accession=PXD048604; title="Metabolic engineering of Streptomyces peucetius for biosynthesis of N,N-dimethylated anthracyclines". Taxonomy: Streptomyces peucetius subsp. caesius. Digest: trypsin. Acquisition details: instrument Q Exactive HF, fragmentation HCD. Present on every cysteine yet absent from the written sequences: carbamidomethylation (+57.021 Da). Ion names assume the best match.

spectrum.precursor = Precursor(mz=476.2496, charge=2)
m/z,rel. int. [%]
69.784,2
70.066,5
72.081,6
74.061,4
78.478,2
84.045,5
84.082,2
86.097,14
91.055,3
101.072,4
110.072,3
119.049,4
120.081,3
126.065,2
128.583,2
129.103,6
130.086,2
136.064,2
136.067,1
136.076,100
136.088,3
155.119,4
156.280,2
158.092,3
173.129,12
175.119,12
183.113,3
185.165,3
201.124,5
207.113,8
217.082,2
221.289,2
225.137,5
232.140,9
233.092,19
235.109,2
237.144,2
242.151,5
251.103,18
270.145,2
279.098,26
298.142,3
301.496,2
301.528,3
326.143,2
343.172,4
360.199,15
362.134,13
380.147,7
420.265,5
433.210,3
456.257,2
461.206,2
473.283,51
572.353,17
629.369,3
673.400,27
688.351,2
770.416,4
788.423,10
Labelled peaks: imm V (72.081); imm T (74.061); imm Q-NH3 (84.045); imm L/I (86.097); imm Q (101.072); imm Y (136.076); y1-NH3 (158.092); internal TV-CO (173.129); y1 (175.119); internal TV-H2O (183.113); internal TV (201.124); internal DT (217.082); y2 (232.140); y4++ (237.144); internal IQ (242.151); a2 (251.103); b2 (279.098); y3-NH3 (343.172); y3 (360.199); b3-H2O (362.134); b3 (380.147); y4-NH3 (456.257); b4-H2O (461.206); y4 (473.283); y5 (572.353); y6 (673.400); y7-H2O (770.416); y7 (788.423)
Best hit: YDTVIQGR (very strong, 99%)
Mods: none
Precursor error: +2.6 ppm
Bond coverage: 7 of 7
Observed mass: 950.485 Da
Stretches of unproven order: none